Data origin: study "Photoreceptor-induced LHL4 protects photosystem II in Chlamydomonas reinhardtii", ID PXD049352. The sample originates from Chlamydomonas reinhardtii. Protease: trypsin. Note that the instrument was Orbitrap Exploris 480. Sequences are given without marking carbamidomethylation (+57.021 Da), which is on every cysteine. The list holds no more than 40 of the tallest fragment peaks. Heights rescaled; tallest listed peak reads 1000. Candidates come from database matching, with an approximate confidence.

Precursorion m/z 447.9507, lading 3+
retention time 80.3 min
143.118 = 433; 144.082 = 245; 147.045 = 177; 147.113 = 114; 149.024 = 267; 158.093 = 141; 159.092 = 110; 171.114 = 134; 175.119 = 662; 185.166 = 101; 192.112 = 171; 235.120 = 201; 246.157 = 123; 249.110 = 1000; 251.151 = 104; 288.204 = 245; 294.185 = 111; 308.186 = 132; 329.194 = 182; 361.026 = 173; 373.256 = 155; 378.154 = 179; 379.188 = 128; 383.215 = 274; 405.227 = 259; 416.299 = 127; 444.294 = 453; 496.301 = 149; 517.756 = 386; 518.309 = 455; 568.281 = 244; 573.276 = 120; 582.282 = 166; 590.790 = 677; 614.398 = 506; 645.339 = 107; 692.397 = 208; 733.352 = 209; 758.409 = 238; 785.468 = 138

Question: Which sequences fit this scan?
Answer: PHVAIPLGIAVVR
Certainty: 0.99

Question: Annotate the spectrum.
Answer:
y(1) 175.119
y(3) 373.256
y(4) 444.294
y(6) 614.398
b(2) 235.120
b(4) 405.227
b(5) 518.309
b(6)++ 308.186
b(8) 785.468
y(1)-NH3 158.093

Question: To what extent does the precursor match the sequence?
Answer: Calculation gives m/z 447.9504, hence an error of +0.8 ppm.

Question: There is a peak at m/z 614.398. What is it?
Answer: The m/z 614.398 peak is y(6), meaning the last 6 residues (GIAVVR), charge 1+.